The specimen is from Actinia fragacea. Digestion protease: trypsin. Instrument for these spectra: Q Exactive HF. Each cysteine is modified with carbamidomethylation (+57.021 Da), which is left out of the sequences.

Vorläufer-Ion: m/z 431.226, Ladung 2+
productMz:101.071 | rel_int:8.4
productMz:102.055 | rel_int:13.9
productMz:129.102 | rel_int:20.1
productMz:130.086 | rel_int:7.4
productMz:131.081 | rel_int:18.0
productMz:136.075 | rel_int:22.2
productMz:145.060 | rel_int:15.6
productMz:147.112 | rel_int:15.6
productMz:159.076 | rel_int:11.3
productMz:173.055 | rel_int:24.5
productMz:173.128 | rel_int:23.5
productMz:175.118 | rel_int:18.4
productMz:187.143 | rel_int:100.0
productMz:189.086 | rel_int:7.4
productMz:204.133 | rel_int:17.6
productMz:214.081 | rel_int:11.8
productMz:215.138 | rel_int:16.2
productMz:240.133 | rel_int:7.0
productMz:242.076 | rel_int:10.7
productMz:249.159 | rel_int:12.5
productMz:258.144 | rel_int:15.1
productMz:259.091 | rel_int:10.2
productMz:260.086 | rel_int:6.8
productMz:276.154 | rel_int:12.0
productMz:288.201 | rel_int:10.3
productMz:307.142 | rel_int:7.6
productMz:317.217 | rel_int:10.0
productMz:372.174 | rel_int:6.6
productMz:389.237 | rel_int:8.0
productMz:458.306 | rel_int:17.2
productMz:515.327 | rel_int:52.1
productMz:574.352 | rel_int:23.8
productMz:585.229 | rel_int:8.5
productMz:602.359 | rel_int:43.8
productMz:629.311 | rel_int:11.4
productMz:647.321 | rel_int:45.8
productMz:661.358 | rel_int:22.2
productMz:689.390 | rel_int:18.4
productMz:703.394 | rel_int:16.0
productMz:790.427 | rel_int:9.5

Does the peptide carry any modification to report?
None.

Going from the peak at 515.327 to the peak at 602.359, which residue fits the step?
The gap amounts to 87.032; the matching residue is serine (S) at residue mass 87.032.

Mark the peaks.
175.118 y1 +R, 288.201 y2 +I, 458.306 y4 +GI, 515.327 y5 +G, 602.359 y6 +S, 689.390 y7 +S, 173.055 b2 +DG, 260.086 b3 +S, 242.076 b3-18, 145.060 a2

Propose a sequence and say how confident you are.
DGSSGGIIR, probability 0.99

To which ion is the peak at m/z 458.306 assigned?
The annotation at m/z 458.306 is y4, which stands for the last 4 residues (GIIR), charge 1+.